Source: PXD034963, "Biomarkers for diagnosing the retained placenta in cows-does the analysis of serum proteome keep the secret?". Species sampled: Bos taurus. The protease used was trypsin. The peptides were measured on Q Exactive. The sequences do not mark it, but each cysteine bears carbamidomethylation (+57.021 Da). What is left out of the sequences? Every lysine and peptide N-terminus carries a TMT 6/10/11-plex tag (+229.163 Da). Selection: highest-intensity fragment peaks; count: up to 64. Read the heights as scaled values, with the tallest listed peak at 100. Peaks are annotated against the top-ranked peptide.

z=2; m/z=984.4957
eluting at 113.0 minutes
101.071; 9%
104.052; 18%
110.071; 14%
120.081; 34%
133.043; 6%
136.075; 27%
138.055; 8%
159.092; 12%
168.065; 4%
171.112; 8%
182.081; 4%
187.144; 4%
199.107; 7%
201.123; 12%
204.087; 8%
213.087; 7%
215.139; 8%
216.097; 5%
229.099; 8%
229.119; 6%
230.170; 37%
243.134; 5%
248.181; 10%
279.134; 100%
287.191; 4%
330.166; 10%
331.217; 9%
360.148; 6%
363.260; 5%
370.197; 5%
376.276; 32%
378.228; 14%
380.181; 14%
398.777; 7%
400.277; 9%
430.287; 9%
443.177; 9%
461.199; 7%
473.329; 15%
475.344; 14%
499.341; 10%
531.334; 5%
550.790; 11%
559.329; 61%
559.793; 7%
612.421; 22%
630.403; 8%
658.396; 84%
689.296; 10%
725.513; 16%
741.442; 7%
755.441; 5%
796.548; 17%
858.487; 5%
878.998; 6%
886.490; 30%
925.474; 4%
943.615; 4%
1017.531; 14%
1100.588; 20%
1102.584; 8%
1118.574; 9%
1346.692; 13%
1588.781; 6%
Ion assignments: 104.052 Imm-M, 136.075 Imm-Y, 171.112 int(TP-CO), 182.081 y1, 187.144 int(TL-CO), 199.107 int(TP), 201.123 int(VE-CO), 215.139 int(TL), 229.099 int(PM), 229.119 int(VE), 230.170 intact tag, 243.134 int(LE), 279.134 y2, 330.166 int(TLD), 331.217 b1, 380.181 y3, 430.287 b2, 531.334 a3, 559.329 b3, 630.403 a4, 658.396 b4, 689.296 int(PMMTLD), 886.490 b6, 1017.531 b7, 1118.574 b8, 1346.692 b10
Peptide: TVEVPMMTLDLETPY - 0.99
Modified residues: only the fixed ones
Calculated monoisotopic mass: 1966.9834 Da
Share of listed intensity explained: 57%
Bonds covered: 11 of 14
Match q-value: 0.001
Neutral mass: 1966.977 Da
Order not shown by the fragments: P5-M6, L9-D10, L11-E12